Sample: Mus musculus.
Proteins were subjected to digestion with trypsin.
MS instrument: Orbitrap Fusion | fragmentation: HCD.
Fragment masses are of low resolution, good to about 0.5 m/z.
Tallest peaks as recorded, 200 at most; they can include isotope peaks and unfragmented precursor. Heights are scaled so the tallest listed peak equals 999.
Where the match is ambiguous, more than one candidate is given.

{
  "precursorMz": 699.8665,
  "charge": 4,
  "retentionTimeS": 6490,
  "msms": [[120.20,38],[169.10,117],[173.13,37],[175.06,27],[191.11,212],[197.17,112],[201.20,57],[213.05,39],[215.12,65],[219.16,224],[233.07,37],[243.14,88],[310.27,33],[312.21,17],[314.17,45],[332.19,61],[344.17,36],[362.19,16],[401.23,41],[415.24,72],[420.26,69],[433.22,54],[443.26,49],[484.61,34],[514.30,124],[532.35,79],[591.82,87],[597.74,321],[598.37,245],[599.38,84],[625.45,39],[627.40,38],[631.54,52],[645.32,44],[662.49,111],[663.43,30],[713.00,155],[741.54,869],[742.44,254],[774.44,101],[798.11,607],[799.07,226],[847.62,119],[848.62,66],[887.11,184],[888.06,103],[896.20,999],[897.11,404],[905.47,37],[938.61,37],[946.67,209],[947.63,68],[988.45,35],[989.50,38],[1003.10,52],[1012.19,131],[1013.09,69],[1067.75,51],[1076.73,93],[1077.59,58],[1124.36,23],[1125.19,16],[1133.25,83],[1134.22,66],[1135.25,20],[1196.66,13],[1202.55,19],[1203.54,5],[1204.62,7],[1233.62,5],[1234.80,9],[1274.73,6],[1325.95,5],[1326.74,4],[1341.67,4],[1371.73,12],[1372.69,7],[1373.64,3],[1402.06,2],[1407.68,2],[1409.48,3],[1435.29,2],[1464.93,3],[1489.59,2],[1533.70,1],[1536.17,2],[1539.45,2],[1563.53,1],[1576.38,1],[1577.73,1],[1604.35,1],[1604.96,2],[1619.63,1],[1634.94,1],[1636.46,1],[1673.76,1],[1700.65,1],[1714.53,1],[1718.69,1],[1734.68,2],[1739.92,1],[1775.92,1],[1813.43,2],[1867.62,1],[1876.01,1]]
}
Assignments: imm(F) at 120.20, y1 at 175.06, a2 at 191.11, b2-H2O at 201.20, y2-NH3 at 215.12, b2 at 219.16, b3-H2O at 314.17, b3 at 332.19, b4-H2O at 415.24, y4 at 420.26, b4 at 433.22, b5-H2O at 514.30, b5 at 532.35, y16-H2O^3 at 591.82, y16^3 or y10^2 at 597.74, b6-H2O at 627.40, y17^3 at 631.54, b6 at 645.32, y11^2 at 662.49, y12^2 at 713.00, y13^2 at 741.54, b7 at 774.44, y14^2 at 798.11, y15^2 at 847.62, y16-H2O^2 at 887.11, y16^2 at 896.20, b8 at 905.47, y17^2 at 946.67, b9-H2O at 988.45, y18-H2O^2 at 1003.10, y18^2 at 1012.19, y19-H2O^2 at 1067.75, y19^2 at 1076.73, y20^2 at 1133.25
Best match: AFITVLEMTPVLGTEIINYRDGMGR, probability 99%
Molecular formula: C124H202N32O37S2 | Calculated monoisotopic mass: 2795.4350 Da | Precursor error: +0.7 ppm | Share of listed intensity explained: 68% | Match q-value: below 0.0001 | Source protein: Gephyrin (Gphn, Q8BUV3) | Protein's organism: Mus musculus | Residues the ladder does not order: A1-F2, E15-D21, G22-G24